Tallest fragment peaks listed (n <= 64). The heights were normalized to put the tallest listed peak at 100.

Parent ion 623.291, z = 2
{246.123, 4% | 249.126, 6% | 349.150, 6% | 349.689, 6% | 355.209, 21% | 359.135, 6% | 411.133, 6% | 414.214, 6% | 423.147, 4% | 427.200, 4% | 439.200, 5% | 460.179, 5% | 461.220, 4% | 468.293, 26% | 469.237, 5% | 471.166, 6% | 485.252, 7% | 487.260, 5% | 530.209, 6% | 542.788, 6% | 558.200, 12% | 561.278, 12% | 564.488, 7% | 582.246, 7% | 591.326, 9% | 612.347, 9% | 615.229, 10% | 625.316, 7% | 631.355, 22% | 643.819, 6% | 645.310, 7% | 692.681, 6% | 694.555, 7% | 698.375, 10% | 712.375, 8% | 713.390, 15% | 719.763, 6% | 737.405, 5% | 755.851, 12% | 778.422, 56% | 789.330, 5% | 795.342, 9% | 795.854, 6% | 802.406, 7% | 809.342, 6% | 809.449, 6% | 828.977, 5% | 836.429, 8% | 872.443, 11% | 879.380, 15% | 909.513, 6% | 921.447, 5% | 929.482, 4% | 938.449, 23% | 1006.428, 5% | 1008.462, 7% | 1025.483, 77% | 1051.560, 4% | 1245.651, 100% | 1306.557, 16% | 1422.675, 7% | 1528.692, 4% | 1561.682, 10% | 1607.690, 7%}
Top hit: GYSC[Carbamidomethyl]FYIHAK
Certainty: high
Theoretical neutral mass: 1244.5648 Da
Share of listed intensity explained: 40%
Cleavages seen: 6 of 9
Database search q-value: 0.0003
Protein: Probable ATP-dependent RNA helicase DDX6 (Ddx6, P54823)
Organism: Mus musculus
Specificity: one end was not made by the enzyme
Residues the ladder does not order: G1-Y2, H8-K10
Annotation: 355.209 -> y3, 411.133 -> int(YSC[Carbamidomethyl]), 414.214 -> int(YIH), 461.220 -> y7-NH3^2, 468.293 -> y4, 471.166 -> int(C[Carbamidomethyl]FY), 485.252 -> int(YIHA), 558.200 -> int(YSC[Carbamidomethyl]F), 561.278 -> int(FYIH), 615.229 -> b5, 631.355 -> y5, 778.422 -> y6, 938.449 -> y7, 1008.462 -> y8-NH3, 1025.483 -> y8

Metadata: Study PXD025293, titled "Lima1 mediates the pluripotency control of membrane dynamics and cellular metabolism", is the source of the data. The sample material stems from Mus musculus. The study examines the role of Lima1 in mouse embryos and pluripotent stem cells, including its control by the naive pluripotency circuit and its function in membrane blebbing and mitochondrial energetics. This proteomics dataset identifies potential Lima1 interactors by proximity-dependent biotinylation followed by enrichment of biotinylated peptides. Sample conditions: treatment: proximity-dependent biotinylation of Lima1 interactors; extract: anti-biotin antibody enrichment of biotinylated peptides. Protease: trypsin. MS instrument: timsTOF Pro. The peak lists were processed by MaxQuant, which moves fragments of known charge to their 1+ m/z.